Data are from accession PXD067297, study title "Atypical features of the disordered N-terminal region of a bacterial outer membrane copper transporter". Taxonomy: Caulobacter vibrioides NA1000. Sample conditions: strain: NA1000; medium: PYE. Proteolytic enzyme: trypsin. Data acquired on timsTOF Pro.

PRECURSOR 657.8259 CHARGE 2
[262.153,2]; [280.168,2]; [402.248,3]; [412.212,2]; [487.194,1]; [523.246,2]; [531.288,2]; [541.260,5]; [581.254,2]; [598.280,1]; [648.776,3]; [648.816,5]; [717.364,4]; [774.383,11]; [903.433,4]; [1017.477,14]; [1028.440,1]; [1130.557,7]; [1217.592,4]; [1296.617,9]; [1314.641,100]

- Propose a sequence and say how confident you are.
  PSINEGWEAGVR
Certainty: near certain

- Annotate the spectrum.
  b3-H2O 280.168 | y4 402.248 | b4 412.212 | int(NEGW) 487.194 | b5-H2O 523.246 | y5 531.288 | b5 541.260 | b6-NH3 581.254 | b6 598.280 | precursor-H2O(2+) 648.816 | y6 717.364 | y7 774.383 | y8 903.433 | y9 1017.477 | y10 1130.557 | y11 1217.592 | precursor 1314.641

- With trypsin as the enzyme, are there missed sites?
  Zero.

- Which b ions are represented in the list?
  b4, b5 and b6.

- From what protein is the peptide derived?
  TonB-dependent receptor (CCNA_01859, A0A0H3C8C8), residues 479 to 490.